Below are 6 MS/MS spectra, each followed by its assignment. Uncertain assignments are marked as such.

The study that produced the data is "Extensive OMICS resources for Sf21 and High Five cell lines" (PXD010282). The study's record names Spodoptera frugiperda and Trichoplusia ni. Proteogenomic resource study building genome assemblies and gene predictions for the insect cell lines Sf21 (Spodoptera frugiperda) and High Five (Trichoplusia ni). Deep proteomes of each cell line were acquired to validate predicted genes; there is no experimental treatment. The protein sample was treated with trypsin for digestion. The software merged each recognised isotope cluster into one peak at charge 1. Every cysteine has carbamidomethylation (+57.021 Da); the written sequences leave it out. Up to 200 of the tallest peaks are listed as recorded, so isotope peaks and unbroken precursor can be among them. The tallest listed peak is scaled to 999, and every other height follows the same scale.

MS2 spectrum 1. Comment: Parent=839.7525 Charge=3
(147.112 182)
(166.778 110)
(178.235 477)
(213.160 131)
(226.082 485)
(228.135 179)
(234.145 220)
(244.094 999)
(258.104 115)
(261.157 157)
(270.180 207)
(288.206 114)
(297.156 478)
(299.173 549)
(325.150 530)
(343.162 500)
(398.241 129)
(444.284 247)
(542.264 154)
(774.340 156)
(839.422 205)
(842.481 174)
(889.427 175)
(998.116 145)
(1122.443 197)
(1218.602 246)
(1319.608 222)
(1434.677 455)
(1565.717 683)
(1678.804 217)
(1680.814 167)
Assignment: ENVVQAVVIMDTFNDHFNPISK
ID confidence: 0.90
Close rivals: -
Precursor error: -0.5 ppm; Order taken from the database: E1-N2, V4-V7, D11-T12, F13-N18, P19-I20
Peak annotations: 147.112 [y(1)]; 213.160 [int VI]; 226.082 [b(2)-H2O]; 228.135 [int VQ]; 234.145 [y(2)]; 244.094 [b(2)]; 270.180 [int AVV]; 299.173 [int VQA]; 325.150 [b(3)-H2O]; 343.162 [b(3)]; 398.241 [int VVQA]; 444.284 [y(4)]; 774.340 [y(13)-H2O++]; 889.427 [y(15)++]; 1218.602 [y(10)]; 1434.677 [y(12)]; 1565.717 [y(13)]; 1678.804 [y(14)]

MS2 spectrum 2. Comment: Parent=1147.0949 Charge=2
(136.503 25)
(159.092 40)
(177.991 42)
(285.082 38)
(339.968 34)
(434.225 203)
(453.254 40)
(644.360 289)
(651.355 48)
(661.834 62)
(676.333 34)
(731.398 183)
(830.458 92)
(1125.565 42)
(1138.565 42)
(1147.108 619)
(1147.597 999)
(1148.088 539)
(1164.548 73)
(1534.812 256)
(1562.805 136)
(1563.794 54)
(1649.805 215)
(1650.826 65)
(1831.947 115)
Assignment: ARPQPTPASEEWLVSPITGEK
ID confidence: 0.90
Close rivals: -
Precursor error: +0.1 ppm; Order taken from the database: A1-Q4, P5-T6, P7-E11, W12-L13, P16-I17, T18-K21
Peak annotations: 159.092 [imm. W]; 434.225 [y(4)]; 453.254 [b(4)]; 644.360 [y(6)]; 651.355 [b(6)]; 731.398 [y(7)]; 830.458 [y(8)]; 1138.565 [prec-NH3++]; 1164.548 [b(11)]; 1562.805 [b(14)]; 1649.805 [b(15)]

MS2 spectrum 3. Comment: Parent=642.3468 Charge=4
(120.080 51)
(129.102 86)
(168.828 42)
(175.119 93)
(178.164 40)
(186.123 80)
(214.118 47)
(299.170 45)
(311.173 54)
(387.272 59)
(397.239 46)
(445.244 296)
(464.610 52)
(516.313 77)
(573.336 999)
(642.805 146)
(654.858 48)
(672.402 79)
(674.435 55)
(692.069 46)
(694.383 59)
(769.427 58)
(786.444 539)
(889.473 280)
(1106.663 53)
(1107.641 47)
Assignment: KKPEPNVLSLMAGDSGGVNVGELVR
ID confidence: 0.90
Close rivals: -
Precursor error: -0.1 ppm; Order taken from the database: P3-N6, L8-L10, M11-A12, G13-V18, L23-V24
Peak annotations: 129.102 [b(2)++]; 175.119 [y(1)]; 186.123 [int NV-CO]; 214.118 [int NV]; 311.173 [int PNV]; 387.272 [y(3)]; 397.239 [b(7)++]; 516.313 [y(4)]; 573.336 [y(5)]; 654.858 [b(12)++]; 672.402 [y(6)]; 694.383 [b(6)]; 769.427 [y(7)-NH3]; 786.444 [y(7)]; 1106.663 [b(10)]

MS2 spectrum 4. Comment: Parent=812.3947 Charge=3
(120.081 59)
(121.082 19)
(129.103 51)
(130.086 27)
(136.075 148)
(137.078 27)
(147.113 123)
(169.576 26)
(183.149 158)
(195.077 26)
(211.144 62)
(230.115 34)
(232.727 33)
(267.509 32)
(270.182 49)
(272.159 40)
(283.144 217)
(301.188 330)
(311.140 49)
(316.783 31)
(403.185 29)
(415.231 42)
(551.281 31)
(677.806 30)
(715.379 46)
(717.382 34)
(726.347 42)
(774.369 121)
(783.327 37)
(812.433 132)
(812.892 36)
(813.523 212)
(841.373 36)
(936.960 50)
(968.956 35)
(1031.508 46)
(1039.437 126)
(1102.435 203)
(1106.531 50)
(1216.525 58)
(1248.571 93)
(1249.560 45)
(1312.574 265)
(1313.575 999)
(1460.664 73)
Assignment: VGLTQGM(ox)MASTHVYDISAAANPGK
ID confidence: 0.50
Close rivals: VGLTQGMM(ox)ASTHVYDISAAANPGK (0.40)
Peak annotations for the leading candidate: 129.103 [a(2)]; 130.086 [y(1)-NH3]; 136.075 [imm. Y]; 137.078 [imm. Y isotope]; 147.113 [y(1)]; 230.115 [int SAA]; 270.182 [b(3)]; 272.159 [int GLT]; 301.188 [y(3)]; 415.231 [y(4)]; 715.379 [y(8)]; 968.956 [y(19)++]; 1106.531 [y(11)]

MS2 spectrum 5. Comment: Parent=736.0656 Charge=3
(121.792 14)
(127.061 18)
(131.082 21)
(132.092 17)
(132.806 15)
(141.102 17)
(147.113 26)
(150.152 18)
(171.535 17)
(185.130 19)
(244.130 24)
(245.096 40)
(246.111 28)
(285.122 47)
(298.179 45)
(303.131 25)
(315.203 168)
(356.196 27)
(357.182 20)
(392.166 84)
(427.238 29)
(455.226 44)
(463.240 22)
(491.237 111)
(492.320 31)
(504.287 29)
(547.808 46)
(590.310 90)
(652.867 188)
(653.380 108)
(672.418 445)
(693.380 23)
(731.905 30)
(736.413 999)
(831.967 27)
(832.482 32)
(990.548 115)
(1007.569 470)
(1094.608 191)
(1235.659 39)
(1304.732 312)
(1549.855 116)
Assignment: SASGVAALSGTPLSPGAVRPDPAK
ID confidence: 0.90
Close rivals: -
Precursor error: -0.2 ppm; Order taken from the database: S1-S3, V5-A7, G10-T11, P12-L13, P15-D21, P22-A23
Peak annotations: 131.082 [a(2)]; 147.113 [y(1)]; 185.130 [int AL]; 244.130 [int SGV]; 246.111 [b(3)]; 285.122 [b(4)-H2O]; 298.179 [y(3)-NH3]; 303.131 [b(4)]; 315.203 [y(3)]; 455.226 [b(6)-H2O]; 504.287 [y(10)++]; 547.808 [y(11)++]; 652.867 [y(13)++]; 731.905 [y(15)++]; 831.967 [y(17)++]; 990.548 [y(10)-NH3]; 1007.569 [y(10)]; 1094.608 [y(11)]; 1304.732 [y(13)]; 1549.855 [y(16)]

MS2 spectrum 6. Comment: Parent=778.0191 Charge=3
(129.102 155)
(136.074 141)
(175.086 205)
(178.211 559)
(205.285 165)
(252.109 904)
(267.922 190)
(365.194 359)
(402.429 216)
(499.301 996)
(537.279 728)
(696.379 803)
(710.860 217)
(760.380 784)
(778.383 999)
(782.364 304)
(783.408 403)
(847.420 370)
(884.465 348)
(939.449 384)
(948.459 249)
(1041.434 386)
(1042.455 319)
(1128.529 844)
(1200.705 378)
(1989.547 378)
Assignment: NHLTAM(ox)NWGVEDTSGGM(ox)PLNR
ID confidence: 0.80
Close rivals: NHLTAMNW(ox)GVEDTSGGM(ox)PLNR (0.10)
Peak annotations for the leading candidate: 252.109 [b(2)]; 365.194 [b(3)]; 499.301 [y(4)]; 537.279 [b(5)]; 696.379 [y(7)-CH4SO]; 760.380 [y(7)]; 783.408 [y(8)-CH4SO]; 884.465 [y(9)-CH4SO]; 948.459 [y(9)]; 1128.529 [y(11)-CH4SO]